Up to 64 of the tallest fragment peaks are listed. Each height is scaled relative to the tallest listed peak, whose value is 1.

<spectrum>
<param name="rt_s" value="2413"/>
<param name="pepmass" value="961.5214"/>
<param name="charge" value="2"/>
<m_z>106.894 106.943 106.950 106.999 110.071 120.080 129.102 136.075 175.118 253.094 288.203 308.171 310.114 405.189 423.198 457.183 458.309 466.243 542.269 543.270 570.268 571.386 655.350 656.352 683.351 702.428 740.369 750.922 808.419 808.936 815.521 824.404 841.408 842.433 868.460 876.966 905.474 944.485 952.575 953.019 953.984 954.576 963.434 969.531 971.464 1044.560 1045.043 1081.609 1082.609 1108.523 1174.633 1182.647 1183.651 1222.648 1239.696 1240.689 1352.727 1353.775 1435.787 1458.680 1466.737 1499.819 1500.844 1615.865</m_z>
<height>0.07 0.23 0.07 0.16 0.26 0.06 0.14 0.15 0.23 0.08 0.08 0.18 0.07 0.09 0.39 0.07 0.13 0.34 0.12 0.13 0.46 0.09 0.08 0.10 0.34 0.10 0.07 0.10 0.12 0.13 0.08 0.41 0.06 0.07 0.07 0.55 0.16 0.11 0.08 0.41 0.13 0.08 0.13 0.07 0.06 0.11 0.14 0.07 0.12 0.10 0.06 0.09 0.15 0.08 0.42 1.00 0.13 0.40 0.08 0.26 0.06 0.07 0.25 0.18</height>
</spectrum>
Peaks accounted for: [(175.12, "y(1) +R"), (288.20, "y(2) +L"), (458.31, "y(4) +GL"), (571.39, "y(5) +L"), (702.43, "y(6) +M"), (815.52, "y(7) +L"), (952.58, "y(8) +H"), (1081.61, "y(9) +E"), (1182.65, "y(10) +T"), (1239.70, "y(11) +G"), (1499.82, "y(13) +FI"), (308.17, "b(3) +LGH"), (423.20, "b(4) +D"), (570.27, "b(5) +F"), (683.35, "b(6) +I"), (740.37, "b(7) +G"), (841.41, "b(8) +T"), (1222.65, "y(11)-NH3"), (405.19, "b(4)-H2O"), (542.27, "a(5)"), (655.35, "a(6)"), (953.02, "precursor-NH3^2+"), (310.11, "int GHD"), (457.18, "int GHDF"), (110.07, "imm H"), (120.08, "imm F")]
Match: LGHDFIGTEHLMLGLLR, probability 0.99
Theoretical neutral mass: 1921.0244 Da
Intensity explained: 39%
Cleavages seen: 13 of 16
From protein: ATPase AAA-2 domain protein (Celly_2413, F0RHG4)
Location: 23-39
Order taken from the database: L1-H3, G14-L15

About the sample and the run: The study's record names Cellulophaga lytica and Pseudosulfitobacter pseudonitzschiae. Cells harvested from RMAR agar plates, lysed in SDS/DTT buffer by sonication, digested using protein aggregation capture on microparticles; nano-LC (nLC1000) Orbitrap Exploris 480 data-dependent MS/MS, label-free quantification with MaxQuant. Sample details: material: cells from agar colonies; medium: RMAR agar (1.2% agar). Digest: trypsin. For these measurements the instrument was Orbitrap Exploris 480 and fragmentation was done by HCD.